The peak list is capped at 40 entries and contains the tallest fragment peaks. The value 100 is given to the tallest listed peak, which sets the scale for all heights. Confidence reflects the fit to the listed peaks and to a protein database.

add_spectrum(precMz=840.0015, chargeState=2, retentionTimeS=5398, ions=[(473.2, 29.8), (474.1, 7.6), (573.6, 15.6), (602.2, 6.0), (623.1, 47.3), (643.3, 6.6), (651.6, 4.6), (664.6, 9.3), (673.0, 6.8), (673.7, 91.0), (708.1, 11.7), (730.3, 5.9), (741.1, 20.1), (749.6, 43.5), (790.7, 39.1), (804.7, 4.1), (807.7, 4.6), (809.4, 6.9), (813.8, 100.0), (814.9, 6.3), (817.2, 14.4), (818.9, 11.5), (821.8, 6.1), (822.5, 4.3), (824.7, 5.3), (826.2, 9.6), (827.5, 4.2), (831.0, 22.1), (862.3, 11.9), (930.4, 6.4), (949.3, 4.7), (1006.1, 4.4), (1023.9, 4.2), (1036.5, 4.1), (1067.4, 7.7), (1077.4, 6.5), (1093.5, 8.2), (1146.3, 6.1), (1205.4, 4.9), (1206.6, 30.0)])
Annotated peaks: [(473.2, "y2 +PK[+229.1629]"), (643.3, "y4 +GL"), (730.3, "y5 +S"), (817.2, "y6 +S"), (930.4, "y7 +I"), (1077.4, "y8 +F"), (1205.4, "y9 +Q"), (602.2, "b3 +[+229.1629]-MLQ"), (749.6, "b4 +F"), (862.3, "b5 +I"), (949.3, "b6 +S"), (1036.5, "b7 +S"), (1093.5, "b8 +G"), (1206.6, "b9 +L"), (831.0, "parent-H2O^2")]
Suggested sequence: [+229.1629]-MLQFISSGLPK[+229.1629]
Certainty: 99%
Modified residues: a TMT 6/10/11-plex tag on the N-terminus and a TMT 6/10/11-plex tag on K11
Mass error: -0.5 ppm
From protein: Aconitate hydratase, mitochondrial (Aco2, Q99KI0)
Location: 107-117
Organism: Mus musculus
Measured neutral mass: 1677.988 Da
Residues the ladder does not order: M1-L2, P10-K11

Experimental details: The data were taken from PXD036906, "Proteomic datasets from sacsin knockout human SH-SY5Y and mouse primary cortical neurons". Sample organism: Mus musculus. Proteolytic enzyme: trypsin. Fragmentation = CID. Fragment masses are of low resolution, good to about 0.5 m/z.